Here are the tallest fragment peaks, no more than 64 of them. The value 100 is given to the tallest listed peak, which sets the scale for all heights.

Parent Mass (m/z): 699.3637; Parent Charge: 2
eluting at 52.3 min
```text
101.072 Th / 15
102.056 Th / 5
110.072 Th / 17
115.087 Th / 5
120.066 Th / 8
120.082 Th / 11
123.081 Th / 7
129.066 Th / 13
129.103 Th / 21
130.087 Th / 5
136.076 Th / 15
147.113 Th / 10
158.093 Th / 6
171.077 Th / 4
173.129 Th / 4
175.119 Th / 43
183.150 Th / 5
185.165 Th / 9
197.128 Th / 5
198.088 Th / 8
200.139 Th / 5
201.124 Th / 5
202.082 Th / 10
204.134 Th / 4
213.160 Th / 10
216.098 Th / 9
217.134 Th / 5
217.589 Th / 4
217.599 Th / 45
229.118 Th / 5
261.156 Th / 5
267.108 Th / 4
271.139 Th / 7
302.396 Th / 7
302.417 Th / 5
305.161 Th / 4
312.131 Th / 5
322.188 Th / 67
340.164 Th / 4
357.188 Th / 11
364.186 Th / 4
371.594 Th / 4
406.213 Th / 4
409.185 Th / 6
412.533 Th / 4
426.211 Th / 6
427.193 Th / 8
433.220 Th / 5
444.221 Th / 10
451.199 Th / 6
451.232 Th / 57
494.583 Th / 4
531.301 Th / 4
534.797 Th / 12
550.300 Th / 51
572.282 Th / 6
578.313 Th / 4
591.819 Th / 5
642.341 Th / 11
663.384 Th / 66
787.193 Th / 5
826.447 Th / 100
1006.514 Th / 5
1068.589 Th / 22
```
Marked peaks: y1 175.119 | y2 322.188 | y3 451.232 | y4 550.300 | y5 663.384 | y6 826.447 | y7 1068.589 | y7++ 534.797 | y8++ 591.819 | b2 129.066 | b3 216.098 | b5 572.282 | y1-NH3 158.093 | y2-NH3 305.161 | y3-H2O 433.220 | b3-H2O 198.088 | b4-H2O 312.131 | a2 101.072 | int LV-CO 185.165 | int VE-CO 201.124 | int SN 202.082 | int LV 213.160 | int VE 229.118 | int NK[GG] 357.188 | int K[GG]Y 406.213 | int SNK[GG]-H2O 426.211 | int SNK[GG] 444.221 | E immonium 102.056 | F immonium 120.082 | Y immonium 136.076
Assignment: GASNK[GG]YLVEFR 0.99
Calculated monoisotopic mass: 1396.7099 Da
Measured neutral mass: 1396.713 Da
Residues whose order the peaks leave open: G1-A2

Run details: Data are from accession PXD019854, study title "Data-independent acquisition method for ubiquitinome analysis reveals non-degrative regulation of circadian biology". Sampled organism(s): Homo sapiens. The sample: strain: U2OS; material: cells; treatment: MG132 (proteasome inhibitor); dose: 10 µM; time: 4 h; medium: DMEM with 10% fetal bovine serum; extract: diGly (K-ε-GG) antibody enrichment; fraction: pool P1. Peptides were produced with trypsin as the protease. Data were collected with HCD fragmentation on Q Exactive.